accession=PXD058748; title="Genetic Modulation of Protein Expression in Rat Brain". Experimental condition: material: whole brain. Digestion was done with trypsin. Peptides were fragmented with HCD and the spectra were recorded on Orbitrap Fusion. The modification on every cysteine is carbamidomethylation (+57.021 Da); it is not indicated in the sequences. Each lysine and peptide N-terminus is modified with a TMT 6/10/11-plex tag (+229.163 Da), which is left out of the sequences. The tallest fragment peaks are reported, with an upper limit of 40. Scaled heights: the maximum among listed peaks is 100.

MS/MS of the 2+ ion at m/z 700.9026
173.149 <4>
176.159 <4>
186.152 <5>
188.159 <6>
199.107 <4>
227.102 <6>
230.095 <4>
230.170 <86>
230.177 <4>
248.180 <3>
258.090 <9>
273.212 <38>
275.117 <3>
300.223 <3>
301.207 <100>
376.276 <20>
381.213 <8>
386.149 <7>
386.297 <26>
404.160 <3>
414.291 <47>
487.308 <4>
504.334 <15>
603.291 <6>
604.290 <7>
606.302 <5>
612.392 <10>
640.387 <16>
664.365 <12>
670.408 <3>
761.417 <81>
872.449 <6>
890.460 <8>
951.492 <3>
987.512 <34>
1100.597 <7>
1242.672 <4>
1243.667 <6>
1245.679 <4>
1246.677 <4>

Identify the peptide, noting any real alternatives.
#1 ALPEPCQK [firm]

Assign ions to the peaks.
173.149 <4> n/a
176.159 <4> n/a
186.152 <5> n/a
188.159 <6> n/a
199.107 <4> internal PE-CO
227.102 <6> internal PE
230.095 <4> internal PC-CO
230.170 <86> intact tag
230.177 <4> n/a
248.180 <3> n/a
258.090 <9> internal PC
273.212 <38> a(1)
275.117 <3> n/a
300.223 <3> n/a
301.207 <100> b(1)
376.276 <20> y(1)
381.213 <8> y(4) 2+
386.149 <7> internal PCQ
386.297 <26> a(2)
404.160 <3> n/a
414.291 <47> b(2)
487.308 <4> y(2)-NH3
504.334 <15> y(2)
603.291 <6> n/a
604.290 <7> n/a
606.302 <5> n/a
612.392 <10> a(4)
640.387 <16> b(4)
664.365 <12> y(3)
670.408 <3> n/a
761.417 <81> y(4)
872.449 <6> y(5)-H2O
890.460 <8> y(5)
951.492 <3> n/a
987.512 <34> y(6)
1100.597 <7> y(7)
1242.672 <4> n/a
1243.667 <6> n/a
1245.679 <4> n/a
1246.677 <4> n/a